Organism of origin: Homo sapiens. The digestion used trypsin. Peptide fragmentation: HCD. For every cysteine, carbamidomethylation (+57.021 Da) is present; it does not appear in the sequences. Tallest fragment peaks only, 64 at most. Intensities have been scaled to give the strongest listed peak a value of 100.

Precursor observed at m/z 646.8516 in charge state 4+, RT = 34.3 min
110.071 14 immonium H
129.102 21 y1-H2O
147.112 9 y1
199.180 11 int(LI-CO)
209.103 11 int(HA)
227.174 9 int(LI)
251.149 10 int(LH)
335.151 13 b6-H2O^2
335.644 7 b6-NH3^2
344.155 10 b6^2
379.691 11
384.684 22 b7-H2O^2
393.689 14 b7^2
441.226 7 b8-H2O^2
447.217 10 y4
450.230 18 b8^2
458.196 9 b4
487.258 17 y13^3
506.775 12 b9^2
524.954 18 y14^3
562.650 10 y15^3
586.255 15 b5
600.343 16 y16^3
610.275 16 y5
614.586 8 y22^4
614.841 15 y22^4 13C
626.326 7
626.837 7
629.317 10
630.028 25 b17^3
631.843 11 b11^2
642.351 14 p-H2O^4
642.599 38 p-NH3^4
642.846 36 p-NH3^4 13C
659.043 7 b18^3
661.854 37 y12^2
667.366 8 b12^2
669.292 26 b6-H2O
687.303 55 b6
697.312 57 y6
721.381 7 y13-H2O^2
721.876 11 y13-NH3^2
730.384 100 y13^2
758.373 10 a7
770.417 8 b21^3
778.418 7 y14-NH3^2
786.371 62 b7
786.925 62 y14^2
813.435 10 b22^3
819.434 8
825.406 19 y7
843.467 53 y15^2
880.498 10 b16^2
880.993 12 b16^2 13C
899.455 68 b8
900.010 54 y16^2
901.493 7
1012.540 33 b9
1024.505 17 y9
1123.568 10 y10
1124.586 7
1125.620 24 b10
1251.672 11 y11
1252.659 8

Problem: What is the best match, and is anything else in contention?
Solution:
- ERGDQTVLILHAKVAQKSYGNEK [secure]